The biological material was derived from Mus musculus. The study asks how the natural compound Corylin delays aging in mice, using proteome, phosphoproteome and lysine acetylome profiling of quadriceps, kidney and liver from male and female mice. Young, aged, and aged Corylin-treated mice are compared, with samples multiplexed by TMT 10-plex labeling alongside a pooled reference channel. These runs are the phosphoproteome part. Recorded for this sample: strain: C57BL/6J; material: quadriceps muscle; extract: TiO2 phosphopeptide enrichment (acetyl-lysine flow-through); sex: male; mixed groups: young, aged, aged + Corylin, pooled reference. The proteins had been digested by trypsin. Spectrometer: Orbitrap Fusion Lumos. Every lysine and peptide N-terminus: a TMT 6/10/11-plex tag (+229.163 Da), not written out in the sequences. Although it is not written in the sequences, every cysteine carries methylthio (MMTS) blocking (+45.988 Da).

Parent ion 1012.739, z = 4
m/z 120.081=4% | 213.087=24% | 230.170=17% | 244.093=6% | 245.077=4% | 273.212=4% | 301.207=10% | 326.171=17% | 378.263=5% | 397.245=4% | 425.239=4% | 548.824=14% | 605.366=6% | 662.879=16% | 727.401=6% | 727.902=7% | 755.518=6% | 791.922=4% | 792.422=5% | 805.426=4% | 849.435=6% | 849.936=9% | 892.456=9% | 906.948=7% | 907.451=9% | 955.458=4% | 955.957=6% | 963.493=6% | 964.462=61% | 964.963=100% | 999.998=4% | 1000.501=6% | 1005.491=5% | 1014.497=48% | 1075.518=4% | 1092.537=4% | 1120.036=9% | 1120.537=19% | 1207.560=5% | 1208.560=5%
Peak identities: y5 at 805.43, y6 +S at 892.46, y7 +A at 963.49, y8 +E at 1092.54, y9 +D at 1207.56, b1 +A at 301.21, b3 +PK at 755.52, b3++ at 378.26, b6++ +PED at 548.82, b7++ +I at 605.37, b8++ +D at 662.88, b9++ +E at 727.40, b10++ +E at 791.92, b11++ +D at 849.44, b12++ +D at 906.95, b13++ +D at 964.46, b16++ +VPD at 1120.04, y8-NH3 at 1075.52, b13-H2O++ at 955.46, b13-NH3++ at 955.96, b14-NH3++ at 1005.49, a1 at 273.21, int(PD) at 213.09, int(EN) at 244.09, int(ED) at 245.08, int(PDL) at 326.17, int(VPDL) at 425.24, Imm-F at 120.08, tag ion at 230.17, b9++ isotope at 727.90, b10++ isotope at 792.42, b11++ isotope at 849.94, b12++ isotope at 907.45, b13++ isotope at 964.96, b16++ isotope at 1120.54, y9 isotope at 1208.56
Proposed sequence: APKPEDIDEEDDDVPDLVENFDEASKN[+0.9840]EAN (prob. 75%); or APKPEDIDEEDDDVPDLVENFDEASKNEAN[+0.9840] (prob. 20%)
Source protein: Transcription factor BTF3 homolog 4 (Btf3l4, Q9CQH7)